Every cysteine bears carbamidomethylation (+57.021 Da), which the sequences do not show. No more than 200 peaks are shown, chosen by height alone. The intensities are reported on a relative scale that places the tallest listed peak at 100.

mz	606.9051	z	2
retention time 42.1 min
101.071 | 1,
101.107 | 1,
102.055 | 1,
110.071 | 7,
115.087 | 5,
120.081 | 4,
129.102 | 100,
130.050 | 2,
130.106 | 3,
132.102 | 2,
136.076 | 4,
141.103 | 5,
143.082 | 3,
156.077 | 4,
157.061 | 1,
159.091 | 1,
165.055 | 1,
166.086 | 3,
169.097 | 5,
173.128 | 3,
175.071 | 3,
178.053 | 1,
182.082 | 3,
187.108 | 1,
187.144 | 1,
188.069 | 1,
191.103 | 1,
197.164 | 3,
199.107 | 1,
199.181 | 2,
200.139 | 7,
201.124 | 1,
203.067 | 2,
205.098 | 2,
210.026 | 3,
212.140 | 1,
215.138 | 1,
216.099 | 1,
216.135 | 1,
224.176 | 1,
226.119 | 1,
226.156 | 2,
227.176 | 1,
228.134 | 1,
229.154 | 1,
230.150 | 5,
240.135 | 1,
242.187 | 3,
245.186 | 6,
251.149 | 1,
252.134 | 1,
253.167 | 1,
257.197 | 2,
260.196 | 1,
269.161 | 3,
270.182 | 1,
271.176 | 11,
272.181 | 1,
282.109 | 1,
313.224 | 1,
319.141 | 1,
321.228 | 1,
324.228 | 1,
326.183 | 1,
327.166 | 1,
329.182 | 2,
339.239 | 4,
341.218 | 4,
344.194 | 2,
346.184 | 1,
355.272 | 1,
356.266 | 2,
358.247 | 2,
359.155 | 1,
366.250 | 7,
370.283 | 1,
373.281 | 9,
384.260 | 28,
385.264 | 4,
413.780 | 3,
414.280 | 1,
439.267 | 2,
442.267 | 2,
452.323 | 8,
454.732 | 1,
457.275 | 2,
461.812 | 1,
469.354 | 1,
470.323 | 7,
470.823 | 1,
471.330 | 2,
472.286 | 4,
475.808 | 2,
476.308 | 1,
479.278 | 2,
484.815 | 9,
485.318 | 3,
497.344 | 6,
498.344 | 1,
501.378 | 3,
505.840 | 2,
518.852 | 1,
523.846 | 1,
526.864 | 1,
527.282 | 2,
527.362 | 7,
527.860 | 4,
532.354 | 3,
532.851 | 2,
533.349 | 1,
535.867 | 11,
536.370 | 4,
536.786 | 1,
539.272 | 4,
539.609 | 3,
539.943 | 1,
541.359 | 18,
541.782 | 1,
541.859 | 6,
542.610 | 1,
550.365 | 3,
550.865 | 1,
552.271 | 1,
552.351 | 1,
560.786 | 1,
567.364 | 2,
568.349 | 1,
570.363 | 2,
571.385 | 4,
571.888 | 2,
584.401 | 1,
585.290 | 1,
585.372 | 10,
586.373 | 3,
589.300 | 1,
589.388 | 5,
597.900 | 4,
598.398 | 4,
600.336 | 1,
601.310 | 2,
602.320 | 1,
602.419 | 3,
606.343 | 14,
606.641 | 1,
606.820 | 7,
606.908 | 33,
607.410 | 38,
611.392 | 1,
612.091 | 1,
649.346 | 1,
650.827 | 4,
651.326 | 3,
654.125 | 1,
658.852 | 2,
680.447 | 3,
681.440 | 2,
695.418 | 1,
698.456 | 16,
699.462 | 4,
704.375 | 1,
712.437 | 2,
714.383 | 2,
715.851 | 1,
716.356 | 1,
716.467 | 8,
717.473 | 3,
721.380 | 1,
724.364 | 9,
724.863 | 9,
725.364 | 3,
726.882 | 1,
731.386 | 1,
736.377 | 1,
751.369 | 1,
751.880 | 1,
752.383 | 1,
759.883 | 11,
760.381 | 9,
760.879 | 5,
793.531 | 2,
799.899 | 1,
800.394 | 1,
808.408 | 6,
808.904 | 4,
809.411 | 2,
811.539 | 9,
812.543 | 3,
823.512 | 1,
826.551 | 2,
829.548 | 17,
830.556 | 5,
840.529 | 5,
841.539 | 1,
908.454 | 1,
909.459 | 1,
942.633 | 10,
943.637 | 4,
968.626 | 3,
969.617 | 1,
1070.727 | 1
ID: KNTLLAAKKII - 0.85 / IRLSLEKKLL - 0.05
Different peptides fit this precursor.
Formula: C56H105N15O14
Monoisotopic mass: 1211.7965 Da
Precursor error: -0.7 ppm
Bond coverage: 7 of 10
Measured neutral mass: 1211.796 Da
Order taken from the database: K1-T3
Labelled peaks, taking the likeliest candidate:
a1+: 101.107
y1+: 132.102
b2-NH3+: 226.119
y2-H2O+: 227.176
y2+: 245.186
b3-H2O+: 326.183
b3-NH3+: 327.166
b3+: 344.194
y3-H2O+: 355.272
y3+: 373.281
b4-H2O+: 439.267
b4+: 457.275
b9-H2O++: 475.808
b9-H2O++ 13C: 476.308
b9++: 484.815
b9++ 13C: 485.318
y4+: 501.378
b10-H2O++: 532.354
b10-H2O++ 13C: 532.851
b10-H2O++ 13C2: 533.349
b10++: 541.359
b10++ 13C: 541.859
b5-H2O+: 552.351
b5+: 570.363
precursor-H2O++: 597.900
precursor-NH3++: 598.398
precursor++: 606.908
precursor++ 13C: 607.410
b7-NH3+: 695.418
b7+: 712.437
b8-NH3+: 823.512
b8+: 840.529
b8+ 13C: 841.539
b9+: 968.626

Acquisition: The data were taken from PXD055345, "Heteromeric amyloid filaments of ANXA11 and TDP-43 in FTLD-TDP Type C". The sample comes from Homo sapiens. Recorded for this sample: material: prefrontal cortex, sarkosyl-insoluble filament extract; clinical group: FTLD-TDP type C; extract: sarkosyl-insoluble, chymotrypsin digest; fraction: 3. Proteins were proteolysed with chymotrypsin. These are HCD spectra acquired on Q Exactive Plus.